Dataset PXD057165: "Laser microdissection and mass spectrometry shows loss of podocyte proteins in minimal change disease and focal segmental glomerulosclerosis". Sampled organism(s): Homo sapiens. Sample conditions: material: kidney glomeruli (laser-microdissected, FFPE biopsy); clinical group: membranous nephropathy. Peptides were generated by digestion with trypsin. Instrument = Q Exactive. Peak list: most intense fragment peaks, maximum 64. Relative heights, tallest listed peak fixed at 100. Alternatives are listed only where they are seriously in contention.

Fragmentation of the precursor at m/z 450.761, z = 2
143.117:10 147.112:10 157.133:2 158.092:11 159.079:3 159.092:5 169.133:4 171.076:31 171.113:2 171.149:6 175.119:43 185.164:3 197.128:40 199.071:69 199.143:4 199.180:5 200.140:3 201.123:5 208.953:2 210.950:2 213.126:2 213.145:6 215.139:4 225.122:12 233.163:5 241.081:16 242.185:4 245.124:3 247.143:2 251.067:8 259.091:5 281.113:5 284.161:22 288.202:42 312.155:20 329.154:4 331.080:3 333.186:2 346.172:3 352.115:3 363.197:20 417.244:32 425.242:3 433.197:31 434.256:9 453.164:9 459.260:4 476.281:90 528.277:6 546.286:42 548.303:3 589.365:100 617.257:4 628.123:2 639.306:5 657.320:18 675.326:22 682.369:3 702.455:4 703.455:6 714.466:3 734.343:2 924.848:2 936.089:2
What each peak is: {"GL-CO internal": 143.117, "y1-NH3": 158.092, "a2": 171.076, "GL internal": 171.113, "y1": 175.119, "LT-H2O internal": 197.128, "b2": 199.071, "LT internal": 215.139, "y2-NH3": 245.124, "a3": 284.161, "b3": 312.155, "y3-NH3": 346.172, "y3": 363.197, "b4": 425.242, "y4": 476.281, "y5": 589.365, "y6": 702.455}
Shortlist:
#1 [+26.0157]-DGLILTSR 0.85
PTMs: an acetaldehyde adduct on the N-terminus
Calculated mass: 899.5076 Da
Cleavages seen: 5 of 7
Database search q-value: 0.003
Protein match: Parkinson disease protein 7 (PARK7, Q99497)
Organism: Homo sapiens
Observed mass: 899.507 Da